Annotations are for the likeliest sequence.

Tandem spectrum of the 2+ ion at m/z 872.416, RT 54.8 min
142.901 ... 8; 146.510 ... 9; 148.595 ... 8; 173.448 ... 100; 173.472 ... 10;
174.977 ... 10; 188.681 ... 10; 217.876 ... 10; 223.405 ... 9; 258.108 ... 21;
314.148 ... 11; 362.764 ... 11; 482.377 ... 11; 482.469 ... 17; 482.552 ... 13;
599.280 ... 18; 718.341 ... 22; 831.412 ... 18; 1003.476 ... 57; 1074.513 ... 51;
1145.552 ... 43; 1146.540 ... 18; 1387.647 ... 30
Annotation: 258.108 b3, 599.280 b6, 718.341 y7, 1003.476 y10, 1074.513 y11, 1145.552 y12, 1387.647 y14
Proposed sequence: AADVNQAAGDLSGGNQQK
Conf.: 0.90
Theoretical neutral mass: 1742.8184 Da | Matched intensity: 47% | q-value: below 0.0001 | Source protein: Sugar ABC transporter ATP-binding protein (WMQ36_08030, A0ABV1D747) | Taxon: Enterocloster hominis | Residues the ladder does not order: A1-D3, N5-Q6, G9-L11, S12-K18

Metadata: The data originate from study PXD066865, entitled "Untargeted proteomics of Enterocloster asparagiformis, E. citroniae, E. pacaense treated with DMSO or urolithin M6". Enzymatic digestion was performed using trypsin. Acquisition was done on Orbitrap Fusion.